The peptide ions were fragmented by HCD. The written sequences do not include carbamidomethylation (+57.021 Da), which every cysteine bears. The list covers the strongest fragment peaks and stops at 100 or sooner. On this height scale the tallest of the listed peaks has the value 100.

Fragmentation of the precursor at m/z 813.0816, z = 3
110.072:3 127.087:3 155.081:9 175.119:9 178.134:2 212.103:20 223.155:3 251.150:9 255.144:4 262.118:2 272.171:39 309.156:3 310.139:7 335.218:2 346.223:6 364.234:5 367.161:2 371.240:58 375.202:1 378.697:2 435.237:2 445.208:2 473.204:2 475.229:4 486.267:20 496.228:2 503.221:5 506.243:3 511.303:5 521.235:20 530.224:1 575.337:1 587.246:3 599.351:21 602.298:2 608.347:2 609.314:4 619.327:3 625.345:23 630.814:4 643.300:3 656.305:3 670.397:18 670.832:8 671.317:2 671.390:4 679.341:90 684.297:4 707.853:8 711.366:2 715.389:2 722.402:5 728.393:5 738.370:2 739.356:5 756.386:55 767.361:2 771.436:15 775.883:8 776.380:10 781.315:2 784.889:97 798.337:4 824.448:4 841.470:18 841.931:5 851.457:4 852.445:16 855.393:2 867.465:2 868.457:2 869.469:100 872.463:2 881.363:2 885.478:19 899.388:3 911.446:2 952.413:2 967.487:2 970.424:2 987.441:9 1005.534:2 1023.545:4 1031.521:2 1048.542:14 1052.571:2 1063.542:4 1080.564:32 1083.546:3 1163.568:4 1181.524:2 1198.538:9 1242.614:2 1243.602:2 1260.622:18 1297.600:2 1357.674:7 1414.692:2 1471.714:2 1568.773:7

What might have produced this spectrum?
HLLFNMLPGGPPDYNTALDVPR, 99%

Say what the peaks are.
869.469 b7, 784.889 y15++, 679.341 y12++, 371.240 y3, 756.386 b6, 272.171 y2, 1080.564 b10, 625.345 b5, 599.351 y5, 212.103 int(PGG), 486.267 y4, 521.235 int(PGGPPD), 885.478 y8, 1260.622 y11, 841.470 a7, 852.445 b7-NH3, 771.436 y7, 1048.542 y9, 776.380 y15-NH3++, 251.150 b2, 175.119 y1, 155.081 int(PG), 670.832 y12-NH3++, 775.883 y15-H2O++, 707.853 y13++, 310.139 int(PPD), 1568.773 y15, 1357.674 y12, 346.223 b3-H2O, 739.356 b6-NH3, 364.234 b3, 728.393 a6, 511.303 b4, 630.814 y11++, 1023.545 b9, 1063.542 b10-NH3, 1163.568 y10, 255.144 y2-NH3, 851.457 b7-H2O, 309.156 int(PGGP), 110.072 imm. H, 127.087 int(PG-CO), 587.246 int(PPDYN), 223.155 a2, 506.243 int(LFNM), 1083.546 b20++, 435.237 b7++, 967.487 b18-H2O++, 868.457 y8-NH3, 378.697 b6++, 1471.714 y14, 1243.602 y11-NH3, 473.204 int(PPDY), 867.465 y8-H2O, 1052.571 a10, 738.370 b6-H2O, 1242.614 y11-H2O, 367.161 int(GPPD), 1005.534 b9-H2O, 1031.521 y9-NH3, 1414.692 y13, 262.118 int(FN), 375.202 int(LFN)

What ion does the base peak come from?
m/z 869.469 is labelled b7, which refers to the first 7 residues (HLLFNML), charge 1+.

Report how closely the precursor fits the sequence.
From the calculated m/z, 813.0826, an error of -1.2 ppm follows.

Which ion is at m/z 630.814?
The ion y11++ gives the peak at m/z 630.814; it corresponds to the last 11 residues (PDYNTALDVPR), charge 2+.

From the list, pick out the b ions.
b2, b3, b4, b5, b6, b7, b9, b10 and b20.